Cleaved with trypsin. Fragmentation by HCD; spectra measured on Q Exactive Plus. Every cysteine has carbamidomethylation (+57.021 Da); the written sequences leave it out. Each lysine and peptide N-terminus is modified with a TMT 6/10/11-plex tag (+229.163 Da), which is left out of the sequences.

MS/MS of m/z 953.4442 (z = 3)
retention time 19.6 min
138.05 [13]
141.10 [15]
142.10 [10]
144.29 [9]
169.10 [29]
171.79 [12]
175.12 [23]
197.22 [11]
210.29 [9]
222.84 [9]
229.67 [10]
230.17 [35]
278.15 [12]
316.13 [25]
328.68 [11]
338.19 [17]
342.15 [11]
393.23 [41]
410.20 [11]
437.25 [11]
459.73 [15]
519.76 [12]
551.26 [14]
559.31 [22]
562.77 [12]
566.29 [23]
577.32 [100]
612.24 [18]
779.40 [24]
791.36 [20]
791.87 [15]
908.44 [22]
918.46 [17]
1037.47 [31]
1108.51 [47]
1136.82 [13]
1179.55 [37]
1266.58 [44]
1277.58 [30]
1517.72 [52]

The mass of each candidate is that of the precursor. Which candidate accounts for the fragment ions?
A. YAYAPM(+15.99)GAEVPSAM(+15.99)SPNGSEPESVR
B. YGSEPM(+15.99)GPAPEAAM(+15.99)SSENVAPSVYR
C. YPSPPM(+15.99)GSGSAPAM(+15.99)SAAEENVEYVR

C (YPSPPM(+15.99)GSGSAPAM(+15.99)SAAEENVEYVR). For the b and y ions, the match counts are 2 for A, 4 for B and 14 for C.

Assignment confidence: 99%
Annotated peaks:
| m/z | ion |
|---|---|
| 577.32 | b3 |
| 1517.72 | y14-CH4SO |
| 1108.51 | y9 |
| 1266.58 | y11 |
| 393.23 | b1 |
| 1179.55 | y10 |
| 230.17 | cleaved tag |
| 1037.47 | y8 |
| 1277.58 | b11 |
| 169.10 | int. AP |
| 316.13 | int. PAM(+15.99) |
| 779.40 | y6 |
| 566.29 | y4 |
| 175.12 | y1 |
| 908.44 | y7 |
| 559.31 | b3-H2O |
| 791.36 | y14^2+ |
| 918.46 | b6 |
| 141.10 | int. AP-CO |
| 342.15 | int. PPM(+15.99) |
| 437.25 | y3 |